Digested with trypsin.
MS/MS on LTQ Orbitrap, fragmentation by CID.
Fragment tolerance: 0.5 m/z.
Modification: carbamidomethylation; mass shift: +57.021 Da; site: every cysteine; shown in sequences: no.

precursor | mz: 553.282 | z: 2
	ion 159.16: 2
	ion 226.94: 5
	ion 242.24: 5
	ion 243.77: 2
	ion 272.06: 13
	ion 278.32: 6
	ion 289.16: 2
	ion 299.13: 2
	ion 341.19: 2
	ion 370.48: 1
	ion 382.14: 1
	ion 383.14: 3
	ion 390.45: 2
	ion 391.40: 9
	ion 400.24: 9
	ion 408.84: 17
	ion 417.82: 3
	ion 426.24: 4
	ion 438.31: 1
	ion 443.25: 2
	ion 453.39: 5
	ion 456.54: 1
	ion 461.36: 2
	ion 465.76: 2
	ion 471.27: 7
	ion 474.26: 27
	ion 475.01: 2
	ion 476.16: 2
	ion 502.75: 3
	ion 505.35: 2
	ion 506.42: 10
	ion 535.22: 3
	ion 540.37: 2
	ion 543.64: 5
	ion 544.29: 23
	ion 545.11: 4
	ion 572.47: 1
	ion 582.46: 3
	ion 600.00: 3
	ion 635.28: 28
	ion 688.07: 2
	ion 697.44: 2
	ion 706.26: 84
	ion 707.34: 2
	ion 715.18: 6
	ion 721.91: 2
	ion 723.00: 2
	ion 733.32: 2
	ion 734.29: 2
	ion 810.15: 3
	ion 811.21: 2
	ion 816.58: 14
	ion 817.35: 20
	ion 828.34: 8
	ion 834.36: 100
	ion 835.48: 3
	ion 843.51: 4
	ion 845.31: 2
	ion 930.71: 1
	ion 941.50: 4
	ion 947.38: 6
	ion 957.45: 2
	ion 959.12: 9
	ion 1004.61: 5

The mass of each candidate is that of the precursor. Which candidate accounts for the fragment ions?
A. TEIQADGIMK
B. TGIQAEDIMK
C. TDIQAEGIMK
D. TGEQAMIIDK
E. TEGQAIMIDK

Answer: B

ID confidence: 99%
Fragment matches:
* 272.06 = b3
* 278.32 = y2
* 383.14 = b4-NH3
* 391.40 = y3
* 400.24 = b4
* 408.84 = y7-H2O++
* 417.82 = y7++
* 443.25 = a5
* 453.39 = b5-H2O
* 471.27 = b5
* 474.26 = y8++
* 502.75 = y9++
* 506.42 = y4
* 544.29 = precursor-H2O++
* 582.46 = b6-H2O
* 635.28 = y5
* 697.44 = b7-H2O
* 706.26 = y6
* 707.34 = y6 iso1
* 715.18 = b7
* 817.35 = y7-NH3
* 828.34 = b8
* 834.36 = y7
* 835.48 = y7 iso1
* 941.50 = b9-H2O
* 947.38 = y8
* 1004.61 = y9